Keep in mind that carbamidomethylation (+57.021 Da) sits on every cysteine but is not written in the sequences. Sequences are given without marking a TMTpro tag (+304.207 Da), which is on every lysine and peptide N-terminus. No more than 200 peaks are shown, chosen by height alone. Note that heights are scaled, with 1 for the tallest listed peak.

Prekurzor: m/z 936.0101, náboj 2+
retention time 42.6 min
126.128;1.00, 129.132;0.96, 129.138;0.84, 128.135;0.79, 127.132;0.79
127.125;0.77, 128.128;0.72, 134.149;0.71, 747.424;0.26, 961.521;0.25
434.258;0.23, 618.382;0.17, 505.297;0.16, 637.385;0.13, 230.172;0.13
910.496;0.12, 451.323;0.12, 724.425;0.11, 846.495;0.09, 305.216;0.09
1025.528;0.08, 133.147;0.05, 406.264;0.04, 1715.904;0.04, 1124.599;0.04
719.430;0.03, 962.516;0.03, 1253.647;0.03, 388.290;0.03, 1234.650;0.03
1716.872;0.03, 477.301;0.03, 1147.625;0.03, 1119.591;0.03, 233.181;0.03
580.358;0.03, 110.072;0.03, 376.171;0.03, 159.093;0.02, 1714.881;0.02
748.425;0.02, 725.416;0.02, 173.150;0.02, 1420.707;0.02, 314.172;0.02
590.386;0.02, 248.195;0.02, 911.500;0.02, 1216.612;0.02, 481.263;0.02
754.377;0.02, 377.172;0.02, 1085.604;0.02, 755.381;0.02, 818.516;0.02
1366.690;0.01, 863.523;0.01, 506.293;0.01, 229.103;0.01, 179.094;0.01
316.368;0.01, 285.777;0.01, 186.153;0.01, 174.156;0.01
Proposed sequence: EALEVDWSGEK
Assignment confidence: near certain
Close rivals: nothing close
Formula: C71[13C]14H133N15[15N]4O27
Monoisotopic mass: 1869.9969 Da
Bond coverage: 10 of 10
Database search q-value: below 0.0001
Annotated peaks: {"126.128": "reporter ion", "127.125": "reporter ion", "127.132": "reporter ion", "128.128": "reporter ion", "128.135": "reporter ion", "129.132": "reporter ion", "129.138": "reporter ion", "133.147": "reporter ion", "134.149": "reporter ion", "159.093": "Imm-W", "305.216": "cleaved tag", "314.172": "int ALE", "406.264": "a1", "434.258": "b1", "451.323": "y1", "477.301": "a2", "505.297": "b2", "580.358": "y2", "590.386": "a3", "618.382": "b3", "637.385": "y3", "719.430": "a4", "724.425": "y4", "747.424": "b4", "748.425": "b4 isotope", "846.495": "b5", "910.496": "y5", "911.500": "y5 isotope", "961.521": "b6", "962.516": "b6 isotope", "1025.528": "y6", "1124.599": "y7", "1216.612": "b8-H2O", "1234.650": "b8", "1253.647": "y8", "1420.707": "b10"}

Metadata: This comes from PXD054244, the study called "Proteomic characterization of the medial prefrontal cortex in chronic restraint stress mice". Sample species: Mus musculus. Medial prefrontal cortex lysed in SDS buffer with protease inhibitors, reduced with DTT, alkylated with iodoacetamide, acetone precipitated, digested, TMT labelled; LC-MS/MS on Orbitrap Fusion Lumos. Protein cleavage by trypsin. Mass spectrometer: Orbitrap Fusion Lumos.